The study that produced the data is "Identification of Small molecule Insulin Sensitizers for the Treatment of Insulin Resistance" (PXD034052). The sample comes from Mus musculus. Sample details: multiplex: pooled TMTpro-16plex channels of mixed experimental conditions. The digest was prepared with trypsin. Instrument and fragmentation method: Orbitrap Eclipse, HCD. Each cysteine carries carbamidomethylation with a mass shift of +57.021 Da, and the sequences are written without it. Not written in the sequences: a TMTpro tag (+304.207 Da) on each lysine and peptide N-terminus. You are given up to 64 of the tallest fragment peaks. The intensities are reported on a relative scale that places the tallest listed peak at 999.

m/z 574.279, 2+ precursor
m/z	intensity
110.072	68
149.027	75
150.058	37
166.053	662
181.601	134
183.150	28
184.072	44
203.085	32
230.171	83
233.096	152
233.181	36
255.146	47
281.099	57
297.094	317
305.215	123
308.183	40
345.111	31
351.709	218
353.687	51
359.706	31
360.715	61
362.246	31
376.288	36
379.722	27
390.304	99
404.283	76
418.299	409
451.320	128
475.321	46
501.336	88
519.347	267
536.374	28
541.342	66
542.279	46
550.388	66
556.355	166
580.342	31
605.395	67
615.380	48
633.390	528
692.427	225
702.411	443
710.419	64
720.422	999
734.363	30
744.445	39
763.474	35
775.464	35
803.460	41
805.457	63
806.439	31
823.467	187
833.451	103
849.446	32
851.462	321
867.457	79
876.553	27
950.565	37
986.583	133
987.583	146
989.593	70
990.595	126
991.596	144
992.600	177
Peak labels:
- y1+ +M[Oxidation], 166.053
- y2+ +M, 297.094
- b1+ +L, 418.299
- b2+ +T, 519.347
- b3+ +N, 633.390
- b4+ +S, 720.422
- b5+ +M, 851.462
- y2-CH4SO+, 233.096
- b2-H2O+, 501.336
- b3-H2O+, 615.380
- b4-H2O+, 702.411
- b5-H2O+, 833.451
- a1+, 390.304
- a3+, 605.395
- a4+, 692.427
- a5+, 823.467
- precursor-CH4SO++, 542.279
- whole tag, 305.215
Candidates, best first:
  LTNSMMM[Oxidation]: 90%
  LTNSMM[Oxidation]M: 5%
Formula: C40[13C]7H83N9[15N]2O15S3; Monoisotopic mass: 1146.5408 Da; Matched intensity: 62%; Specificity: one end was not made by the enzyme